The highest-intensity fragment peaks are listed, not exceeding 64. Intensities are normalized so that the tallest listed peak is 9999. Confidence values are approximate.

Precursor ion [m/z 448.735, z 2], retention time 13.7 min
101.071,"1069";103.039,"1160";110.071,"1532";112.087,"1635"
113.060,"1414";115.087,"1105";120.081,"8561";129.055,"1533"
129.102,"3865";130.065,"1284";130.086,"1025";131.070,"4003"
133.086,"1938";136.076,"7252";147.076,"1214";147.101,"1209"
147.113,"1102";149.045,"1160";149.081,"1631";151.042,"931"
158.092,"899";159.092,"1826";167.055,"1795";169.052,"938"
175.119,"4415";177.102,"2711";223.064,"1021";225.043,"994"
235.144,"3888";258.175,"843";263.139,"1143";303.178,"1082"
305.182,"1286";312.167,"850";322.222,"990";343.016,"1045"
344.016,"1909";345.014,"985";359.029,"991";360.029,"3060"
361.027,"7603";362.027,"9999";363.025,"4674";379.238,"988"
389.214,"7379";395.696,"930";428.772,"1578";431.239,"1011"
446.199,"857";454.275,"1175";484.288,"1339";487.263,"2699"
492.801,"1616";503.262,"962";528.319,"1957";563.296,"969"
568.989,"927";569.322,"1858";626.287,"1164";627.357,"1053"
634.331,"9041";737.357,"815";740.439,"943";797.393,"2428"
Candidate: VYFSAGPR
Estimated probability: 95%
Alternative assignments: none
Mods: none
Molecular formula: C42H61N11O11
Backbone bonds with an ion: 4 of 7
Protein match: AT19154p (Scox, Q9VMX4)
Organism: Drosophila melanogaster
Fragment matches:
634.331 y6
120.081 Imm-F
136.076 Imm-Y
175.119 y1
235.144 a2
487.263 y5
797.393 y7
112.087 Imm-R-NH3
263.139 b2
158.092 y1-NH3
312.167 y3-NH3

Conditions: Species sampled: Drosophila melanogaster. Recorded for this sample: material: ovary; extract: streptavidin-enriched biotinylated peptides. The protease used was trypsin. Spectra from Orbitrap Eclipse, fragmentation method HCD.